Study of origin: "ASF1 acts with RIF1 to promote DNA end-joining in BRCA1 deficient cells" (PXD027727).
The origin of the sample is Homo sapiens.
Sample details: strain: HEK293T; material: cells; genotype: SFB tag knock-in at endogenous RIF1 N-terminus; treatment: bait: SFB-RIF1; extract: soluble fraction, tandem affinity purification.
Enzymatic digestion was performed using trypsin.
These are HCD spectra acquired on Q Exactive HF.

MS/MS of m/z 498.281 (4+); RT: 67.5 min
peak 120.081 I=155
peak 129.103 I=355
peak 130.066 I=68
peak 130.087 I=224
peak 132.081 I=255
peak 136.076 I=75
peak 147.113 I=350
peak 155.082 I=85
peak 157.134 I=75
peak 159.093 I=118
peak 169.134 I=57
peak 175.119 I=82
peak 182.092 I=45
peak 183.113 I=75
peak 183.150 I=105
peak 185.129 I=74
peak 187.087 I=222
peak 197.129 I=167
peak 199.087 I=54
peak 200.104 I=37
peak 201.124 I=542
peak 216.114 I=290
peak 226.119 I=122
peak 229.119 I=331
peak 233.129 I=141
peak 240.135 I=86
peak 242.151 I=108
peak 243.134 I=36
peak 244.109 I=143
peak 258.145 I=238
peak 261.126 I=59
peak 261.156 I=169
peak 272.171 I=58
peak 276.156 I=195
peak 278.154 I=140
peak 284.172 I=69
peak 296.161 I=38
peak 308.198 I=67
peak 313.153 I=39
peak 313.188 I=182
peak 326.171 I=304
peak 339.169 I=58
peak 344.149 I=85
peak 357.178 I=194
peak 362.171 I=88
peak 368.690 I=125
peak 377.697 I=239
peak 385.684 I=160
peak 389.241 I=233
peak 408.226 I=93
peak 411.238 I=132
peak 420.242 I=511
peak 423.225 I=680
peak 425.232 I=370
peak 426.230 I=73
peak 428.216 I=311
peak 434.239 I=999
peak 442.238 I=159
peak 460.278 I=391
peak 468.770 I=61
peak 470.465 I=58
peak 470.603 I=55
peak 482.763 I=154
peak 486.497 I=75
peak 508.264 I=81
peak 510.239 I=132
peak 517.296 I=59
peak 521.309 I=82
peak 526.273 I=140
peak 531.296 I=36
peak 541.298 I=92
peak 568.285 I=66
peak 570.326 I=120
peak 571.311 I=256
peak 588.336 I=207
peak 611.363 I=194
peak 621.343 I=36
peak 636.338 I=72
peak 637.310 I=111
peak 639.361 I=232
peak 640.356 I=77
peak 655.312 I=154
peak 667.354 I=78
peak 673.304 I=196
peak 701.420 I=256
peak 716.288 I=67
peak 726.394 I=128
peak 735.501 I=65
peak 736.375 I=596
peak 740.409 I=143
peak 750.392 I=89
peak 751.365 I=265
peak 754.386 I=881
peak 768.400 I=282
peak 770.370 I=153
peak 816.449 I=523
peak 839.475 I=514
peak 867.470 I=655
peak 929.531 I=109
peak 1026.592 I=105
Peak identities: {"y1 +K": 147.11, "y2 +E": 276.16, "y3 +L": 389.24, "y4 +A": 460.28, "y5 +Q": 588.34, "y6 +L": 701.42, "y7 +D": 816.45, "y8 +L": 929.53, "y9 +P": 1026.59, "b2 +VE": 229.12, "b4 +GR": 442.24, "b7 +PGA": 667.35, "b8 +S": 754.39, "b8++": 377.70, "b9 +L": 867.47, "b9++": 434.24, "b10++ +P": 482.76, "b11++ +P": 531.30, "y1-H2O": 129.10, "y1-NH3": 130.09, "y5-H2O": 570.33, "y5-NH3": 571.31, "b8-H2O": 736.38, "b8-H2O++": 368.69, "b9-H2O++": 425.23, "b13-H2O++": 636.34, "a2": 201.12, "a3": 258.15, "a7": 639.36, "a8": 726.39, "a9": 839.48, "internal PG": 155.08, "internal AL-CO": 157.13, "internal AL": 185.13, "internal QA": 200.10, "internal PGA": 226.12, "internal LQ": 242.15, "internal LE": 243.13, "internal LPP": 308.20, "internal PGAS": 313.15, "internal LQA": 313.19, "internal PLD": 326.17, "internal DLQ": 357.18, "internal PPLD": 423.23, "internal DLQA": 428.22}
Plausible peptides:
#1 VEGRPGASLPPLDLQALEK (firm, 99%)
Chemical formula: C88H148N24O28; Matched intensity: 64%; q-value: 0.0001; Protein's organism: Homo sapiens; Precursor neutral mass: 1989.095 Da